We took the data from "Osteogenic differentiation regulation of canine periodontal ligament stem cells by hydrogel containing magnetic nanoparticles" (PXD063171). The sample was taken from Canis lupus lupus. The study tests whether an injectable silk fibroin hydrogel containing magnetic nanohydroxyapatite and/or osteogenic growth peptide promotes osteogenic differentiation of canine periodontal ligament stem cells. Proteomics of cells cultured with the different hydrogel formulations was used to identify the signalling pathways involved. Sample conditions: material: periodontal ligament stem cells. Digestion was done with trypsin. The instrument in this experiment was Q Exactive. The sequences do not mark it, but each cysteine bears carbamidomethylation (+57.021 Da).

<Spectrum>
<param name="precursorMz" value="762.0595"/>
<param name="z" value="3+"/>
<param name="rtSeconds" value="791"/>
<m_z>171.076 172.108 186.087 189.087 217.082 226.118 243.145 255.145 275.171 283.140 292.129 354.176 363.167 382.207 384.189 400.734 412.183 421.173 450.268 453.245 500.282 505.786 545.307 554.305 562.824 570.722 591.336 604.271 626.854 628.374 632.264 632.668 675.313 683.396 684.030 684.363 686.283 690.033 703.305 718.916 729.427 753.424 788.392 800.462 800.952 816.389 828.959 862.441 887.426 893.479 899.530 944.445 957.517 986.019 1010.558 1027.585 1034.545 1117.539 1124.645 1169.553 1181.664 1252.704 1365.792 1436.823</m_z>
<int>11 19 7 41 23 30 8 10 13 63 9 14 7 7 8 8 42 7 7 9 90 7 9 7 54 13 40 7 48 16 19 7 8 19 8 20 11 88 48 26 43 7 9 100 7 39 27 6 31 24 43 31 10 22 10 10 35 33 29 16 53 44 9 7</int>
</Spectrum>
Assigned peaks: internal GQ 186.087, a2 189.087, b2 217.082, internal PQ 226.118, y2 275.171, internal PGQ 283.140, internal GYA 292.129, internal PQQ 354.176, internal GPQV 382.207, y7++ 400.734, internal EPGQ 412.183, internal EGYA 421.173, y8++ 450.268, y4 500.282, y9-NH3++ 505.786, y10++ 562.824, y11++ 591.336, y12++ 626.854, y5 628.374, internal PGQEGY 632.264, y13++ 683.396, y20+++ 690.033, y14++ 718.916, y6 729.427, y7 800.462, y16++ 828.959, y17++ 893.479, y8 899.530, y18++ 957.517, y19++ 986.019, y9-NH3 1010.558, y9 1027.585, y20++ 1034.545, y10 1124.645, y11 1181.664, y12 1252.704, y13 1365.792, y14 1436.823
Assignment: SEPGQEGYAIAGPQVATKPQQK - 0.99
Calculated mass: 2283.1495 Da
Error: +3.1 ppm